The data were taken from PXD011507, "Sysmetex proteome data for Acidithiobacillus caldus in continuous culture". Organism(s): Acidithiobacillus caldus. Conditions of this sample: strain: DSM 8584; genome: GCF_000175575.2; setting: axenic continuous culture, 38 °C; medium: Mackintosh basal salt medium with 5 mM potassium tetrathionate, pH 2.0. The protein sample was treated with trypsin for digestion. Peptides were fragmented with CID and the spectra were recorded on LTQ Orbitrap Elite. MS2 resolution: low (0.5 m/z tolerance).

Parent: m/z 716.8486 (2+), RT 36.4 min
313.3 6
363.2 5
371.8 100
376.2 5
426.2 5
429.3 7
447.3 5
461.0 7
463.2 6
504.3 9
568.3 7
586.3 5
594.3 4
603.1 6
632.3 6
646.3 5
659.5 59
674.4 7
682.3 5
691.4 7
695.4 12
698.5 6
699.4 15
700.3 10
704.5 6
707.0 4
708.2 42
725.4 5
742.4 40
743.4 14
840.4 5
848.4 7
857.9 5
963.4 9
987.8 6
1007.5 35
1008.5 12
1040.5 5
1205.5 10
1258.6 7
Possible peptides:
#1 VQELDSEGESLAR, 90%
Modified residues: none
Chemical formula: C58H97N17O25
Intensity explained: 19%
Bond coverage: 5 of 12
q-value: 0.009
Neutral mass: 1431.683 Da
Fragment annotation:
* 632.3 = y6
* 848.4 = y8 +SE
* 963.4 = y9 +D
* 1205.5 = y11 +EL
* 1258.6 = b12
* 429.3 = y4-NH3
* 568.3 = b5-NH3
* 840.4 = b8-H2O
* 708.2 = parent-H2O^2